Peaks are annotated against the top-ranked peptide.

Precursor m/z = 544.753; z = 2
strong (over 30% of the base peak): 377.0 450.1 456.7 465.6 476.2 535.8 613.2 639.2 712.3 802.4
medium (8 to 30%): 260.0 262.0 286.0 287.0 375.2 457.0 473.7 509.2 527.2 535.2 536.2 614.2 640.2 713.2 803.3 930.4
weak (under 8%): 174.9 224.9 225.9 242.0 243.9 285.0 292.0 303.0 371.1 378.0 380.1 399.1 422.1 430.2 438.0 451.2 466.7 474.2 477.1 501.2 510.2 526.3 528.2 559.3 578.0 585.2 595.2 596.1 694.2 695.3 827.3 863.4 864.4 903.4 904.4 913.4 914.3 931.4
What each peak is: {"174.9": "y1", "262.0": "y2", "377.0": "y3", "476.2": "y4", "639.2": "y5", "802.4": "y6", "930.4": "y7", "465.6": "y7²⁺", "501.2": "y8²⁺", "450.1": "b4", "613.2": "b5", "712.3": "b6", "827.3": "b7", "914.3": "b8", "913.4": "y7-NH3", "595.2": "b5-H2O", "694.2": "b6-H2O", "422.1": "a4", "585.2": "a5", "535.8": "p-H2O²⁺", "378.0": "y3 M+1", "451.2": "b4 M+1", "477.1": "y4 M+1", "614.2": "b5 M+1", "640.2": "y5 M+1", "713.2": "b6 M+1", "803.3": "y6 M+1", "931.4": "y7 M+1"}
Assignment: SAQYYVN[Deamidated]SR (prob. 0.99)
Modified residues: deamidation on N7
Theoretical neutral mass: 1087.4934 Da
Bond coverage: 8 of 8
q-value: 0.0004

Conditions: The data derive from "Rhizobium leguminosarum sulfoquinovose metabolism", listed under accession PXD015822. The sample originates from Rhizobium cf. leguminosarum. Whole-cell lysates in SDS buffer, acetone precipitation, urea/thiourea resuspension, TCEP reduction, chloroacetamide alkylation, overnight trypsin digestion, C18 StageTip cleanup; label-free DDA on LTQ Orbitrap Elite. Experimental condition: material: whole cell lysate; treatment: sulfoquinovose. Proteolysis: trypsin. Fragmentation was carried out by CID, with LTQ Orbitrap Elite as the instrument. Expect fragment mass errors of up to 0.5 m/z.